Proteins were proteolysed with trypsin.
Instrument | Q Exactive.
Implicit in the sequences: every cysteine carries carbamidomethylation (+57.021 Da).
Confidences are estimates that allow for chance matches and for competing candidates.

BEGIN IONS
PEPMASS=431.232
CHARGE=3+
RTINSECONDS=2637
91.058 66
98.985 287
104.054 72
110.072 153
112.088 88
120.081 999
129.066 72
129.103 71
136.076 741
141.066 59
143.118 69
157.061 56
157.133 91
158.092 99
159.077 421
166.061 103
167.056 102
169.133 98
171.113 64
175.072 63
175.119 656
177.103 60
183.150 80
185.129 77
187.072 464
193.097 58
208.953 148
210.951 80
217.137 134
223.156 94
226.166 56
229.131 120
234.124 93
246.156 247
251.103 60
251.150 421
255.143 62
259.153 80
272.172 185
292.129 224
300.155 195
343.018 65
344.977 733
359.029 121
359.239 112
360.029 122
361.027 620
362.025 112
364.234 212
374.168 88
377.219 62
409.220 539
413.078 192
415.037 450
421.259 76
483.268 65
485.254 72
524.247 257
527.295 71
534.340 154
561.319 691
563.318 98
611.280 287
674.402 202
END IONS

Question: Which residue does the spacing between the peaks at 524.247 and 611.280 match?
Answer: A difference of 87.033 is observed; it matches serine (S), residue mass 87.032.

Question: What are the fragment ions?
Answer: 175.119 = y1 | 246.156 = y2 | 409.220 = y3 | 524.247 = y4 | 611.280 = y5 | 251.150 = b2 | 364.234 = b3 | 534.340 = b5 | 158.092 = y1-NH3 | 229.131 = y2-NH3 | 223.156 = a2 | 292.129 = int GFS | 421.259 = int HIIG | 110.072 = immonium H | 112.088 = immonium R-NH3 | 120.081 = immonium F | 136.076 = immonium Y

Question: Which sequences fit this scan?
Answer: IHIIGFSDYAR
Match confidence: 0.99
Could also be: nothing close